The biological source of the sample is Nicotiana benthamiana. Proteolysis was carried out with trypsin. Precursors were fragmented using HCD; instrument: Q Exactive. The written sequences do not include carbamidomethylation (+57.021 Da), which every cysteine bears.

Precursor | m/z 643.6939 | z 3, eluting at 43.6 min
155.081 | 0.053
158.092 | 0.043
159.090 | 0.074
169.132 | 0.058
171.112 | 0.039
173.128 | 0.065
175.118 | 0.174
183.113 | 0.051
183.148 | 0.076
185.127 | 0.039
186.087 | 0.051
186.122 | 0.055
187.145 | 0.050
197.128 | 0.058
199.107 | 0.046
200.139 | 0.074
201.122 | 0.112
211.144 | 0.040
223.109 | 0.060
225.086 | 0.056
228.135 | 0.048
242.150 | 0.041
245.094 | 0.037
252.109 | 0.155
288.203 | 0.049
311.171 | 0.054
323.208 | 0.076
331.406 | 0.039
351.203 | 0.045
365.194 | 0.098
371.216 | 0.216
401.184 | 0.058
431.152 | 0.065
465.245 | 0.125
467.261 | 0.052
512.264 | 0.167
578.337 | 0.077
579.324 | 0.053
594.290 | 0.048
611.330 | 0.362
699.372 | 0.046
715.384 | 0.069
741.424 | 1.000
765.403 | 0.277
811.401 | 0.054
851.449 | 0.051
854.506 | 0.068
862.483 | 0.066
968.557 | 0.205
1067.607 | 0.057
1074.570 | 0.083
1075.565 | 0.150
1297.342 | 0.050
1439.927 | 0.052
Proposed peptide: NHLFVPGPVNIPEQVLR (confidence 0.99)
Modified residues: none; Elemental formula: C89H141N25O23; Monoisotopic mass: 1928.0632 Da; Share of listed intensity explained: 69%; Cleavages seen: 11 of 16; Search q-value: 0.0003
Fragment annotation:
int. PG: 155.081
y1-NH3: 158.092
int. VP-CO: 169.132
y1: 175.118
int. IP-CO: 183.148
int. VP: 197.128
int. NI-CO: 200.139
int. IP: 211.144
int. NI: 228.135
b2: 252.109
y2: 288.203
int. PVN: 311.171
int. VPGP: 351.203
b3: 365.194
y6 2+: 371.216
int. PGPVN: 465.245
b4: 512.264
b5: 611.330
b13-NH3 2+: 699.372
y6: 741.424
b7: 765.403
y7: 854.506
y8: 968.557
y9: 1067.607
b10: 1075.565